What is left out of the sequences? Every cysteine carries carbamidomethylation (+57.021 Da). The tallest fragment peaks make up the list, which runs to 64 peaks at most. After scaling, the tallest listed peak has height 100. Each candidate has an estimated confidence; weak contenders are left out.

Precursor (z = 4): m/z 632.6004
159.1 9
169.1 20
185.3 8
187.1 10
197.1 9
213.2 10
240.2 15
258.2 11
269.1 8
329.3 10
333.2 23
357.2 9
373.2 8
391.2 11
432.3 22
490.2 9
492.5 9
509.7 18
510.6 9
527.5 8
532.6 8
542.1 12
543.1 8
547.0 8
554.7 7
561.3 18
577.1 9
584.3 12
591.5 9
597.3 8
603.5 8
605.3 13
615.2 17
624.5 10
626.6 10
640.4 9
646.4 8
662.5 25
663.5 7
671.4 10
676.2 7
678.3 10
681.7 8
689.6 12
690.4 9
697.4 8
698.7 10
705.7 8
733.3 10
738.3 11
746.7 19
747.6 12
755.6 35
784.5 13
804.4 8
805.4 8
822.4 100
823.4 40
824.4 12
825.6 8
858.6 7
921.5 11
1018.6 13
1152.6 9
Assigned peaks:
333.2: y3 +GEK
432.3: y4 +V
561.3: y5 +E
662.5: y6 +T
822.4: y7 +C
921.5: y8 +V
1018.6: y9 +P
187.1: b2 +VS
258.2: b3 +A
357.2: b4 +V
671.4: b7 +KAD
784.5: b8 +L
542.1: b11++ +GKI
591.5: b12++ +V
698.7: b14++ +LT
755.6: b15++ +N
169.1: b2-H2O
240.2: b3-H2O
689.6: b14-H2O++
159.1: a2
329.3: a4
663.5: y6 isotope
823.4: y7 isotope
Putative IDs: {"VSAVKADLGKIVLTNPVCTEVGEK": "99%"}
Mass error: -0.1 ppm
Observed mass: 2526.372 Da

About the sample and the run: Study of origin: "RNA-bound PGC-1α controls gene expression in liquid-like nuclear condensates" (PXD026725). Species: Mus musculus. Digestion protease: trypsin. The fragment scans are low resolution (about ±0.5 m/z).